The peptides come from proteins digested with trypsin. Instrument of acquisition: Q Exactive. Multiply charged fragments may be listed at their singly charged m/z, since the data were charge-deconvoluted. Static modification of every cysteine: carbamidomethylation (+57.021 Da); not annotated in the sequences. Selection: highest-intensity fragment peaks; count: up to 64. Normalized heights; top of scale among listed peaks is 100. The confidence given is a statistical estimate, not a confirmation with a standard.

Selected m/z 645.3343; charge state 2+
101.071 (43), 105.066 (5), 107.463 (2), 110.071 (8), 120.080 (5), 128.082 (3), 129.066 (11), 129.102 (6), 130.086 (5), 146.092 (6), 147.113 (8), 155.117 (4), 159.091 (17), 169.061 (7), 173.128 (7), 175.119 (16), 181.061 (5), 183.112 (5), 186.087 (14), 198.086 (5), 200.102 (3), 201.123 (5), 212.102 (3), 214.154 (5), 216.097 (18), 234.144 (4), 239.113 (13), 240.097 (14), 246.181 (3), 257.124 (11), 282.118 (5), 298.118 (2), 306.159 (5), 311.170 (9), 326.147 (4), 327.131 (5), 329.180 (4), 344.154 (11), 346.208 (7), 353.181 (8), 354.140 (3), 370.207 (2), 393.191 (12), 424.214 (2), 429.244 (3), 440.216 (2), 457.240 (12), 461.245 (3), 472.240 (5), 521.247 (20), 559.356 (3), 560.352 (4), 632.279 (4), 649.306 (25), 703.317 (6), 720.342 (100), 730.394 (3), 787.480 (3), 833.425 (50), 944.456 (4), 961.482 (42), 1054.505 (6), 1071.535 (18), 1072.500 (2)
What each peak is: y1 +R = 175.119, y2 +M = 306.159, y3 +S = 393.191, y4 +Q = 521.247, y5 +Q = 649.306, y6 +A = 720.342, y7 +I = 833.425, y8 +Q = 961.482, b2 +LS = 201.123, b3 +Q = 329.180, b4 +Q = 457.240, y5-NH3 = 632.279, y6-NH3 = 703.317, y8-NH3 = 944.456, y8-H2O++ = 472.240, y9-H2O = 1071.535, b2-H2O = 183.112, b3-H2O = 311.170, b4-NH3 = 440.216, a2 = 173.128, a4 = 429.244, internal-SQ-H2O = 198.086, internal-AQ = 200.102, internal-SQ = 216.097, internal-QQ = 257.124, internal-SQQ-H2O = 326.147, internal-SQQ = 344.154, internal-QQI = 370.207, imm Q = 101.071
First choice: LSQQIAQQSMR - 0.99
Modified residues: none
Mass error: -1.3 ppm
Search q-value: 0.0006
Precursor neutral mass: 1288.654 Da